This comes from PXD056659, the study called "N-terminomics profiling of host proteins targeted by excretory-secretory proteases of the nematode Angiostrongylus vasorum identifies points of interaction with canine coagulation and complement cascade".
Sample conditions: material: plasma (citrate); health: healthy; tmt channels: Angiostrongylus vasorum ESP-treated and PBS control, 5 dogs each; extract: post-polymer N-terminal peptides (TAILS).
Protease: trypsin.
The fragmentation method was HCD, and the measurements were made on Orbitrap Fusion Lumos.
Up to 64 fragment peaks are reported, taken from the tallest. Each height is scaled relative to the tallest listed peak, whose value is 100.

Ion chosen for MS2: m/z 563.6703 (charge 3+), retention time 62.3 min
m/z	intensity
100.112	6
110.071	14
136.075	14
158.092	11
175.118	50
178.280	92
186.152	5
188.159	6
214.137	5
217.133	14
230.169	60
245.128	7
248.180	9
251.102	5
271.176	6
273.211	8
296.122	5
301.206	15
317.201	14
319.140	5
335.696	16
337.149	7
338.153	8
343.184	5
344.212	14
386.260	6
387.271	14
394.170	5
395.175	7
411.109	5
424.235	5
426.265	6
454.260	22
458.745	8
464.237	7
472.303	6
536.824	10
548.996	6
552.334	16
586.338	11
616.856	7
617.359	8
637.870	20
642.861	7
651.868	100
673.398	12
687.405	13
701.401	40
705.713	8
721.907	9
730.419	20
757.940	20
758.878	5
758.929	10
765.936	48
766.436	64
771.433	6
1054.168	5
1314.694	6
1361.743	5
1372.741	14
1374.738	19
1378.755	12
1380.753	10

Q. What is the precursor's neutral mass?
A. 1687.989 Da, i.e. (m/z − 1.00728) × 3.

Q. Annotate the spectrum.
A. {"175.118": "y1", "387.271": "y3", "617.359": "y5", "552.334": "y7++", "616.856": "y8++", "673.398": "y9++", "344.212": "b1", "586.338": "b3", "472.303": "b4++", "536.824": "b5++", "651.868": "b7++", "701.401": "b8++", "757.940": "b9++", "158.092": "y1-NH3", "271.176": "y2-NH3", "642.861": "b7-H2O++", "230.169": "whole tag"}

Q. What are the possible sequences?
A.
#1 [TMT6plex]-NLEK[TMT6plex]ETEVLR, firm

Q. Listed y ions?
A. y1, y3, y5, y7, y8 and y9.